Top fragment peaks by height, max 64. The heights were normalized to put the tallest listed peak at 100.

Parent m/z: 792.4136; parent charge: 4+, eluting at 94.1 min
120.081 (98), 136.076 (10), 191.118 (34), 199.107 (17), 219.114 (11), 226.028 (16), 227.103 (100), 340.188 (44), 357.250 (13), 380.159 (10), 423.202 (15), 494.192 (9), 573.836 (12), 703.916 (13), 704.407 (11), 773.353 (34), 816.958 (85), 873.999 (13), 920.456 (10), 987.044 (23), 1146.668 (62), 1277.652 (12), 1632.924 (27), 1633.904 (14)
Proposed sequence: AFFGPPSSFEQPEIPELFPDHVVNKPIK
Probability correct: 0.60
Alternatives: -
Fragment annotation: 357.250 y3; 1146.668 y10; 573.836 y10²⁺; 703.916 y12²⁺; 1632.924 y14; 816.958 y14²⁺; 219.114 b2; 423.202 b4; 773.353 b8-H2O; 191.118 a2; 199.107 PE-CO internal; 227.103 PE internal; 340.188 PEI internal; 120.081 F immonium

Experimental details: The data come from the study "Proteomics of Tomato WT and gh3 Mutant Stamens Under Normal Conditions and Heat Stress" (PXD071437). Source organism: Solanum lycopersicum. Sample details: strain: Micro-Tom; material: stamens from 10 mm floral buds. Proteins were cut into peptides with trypsin. The data come from Q Exactive.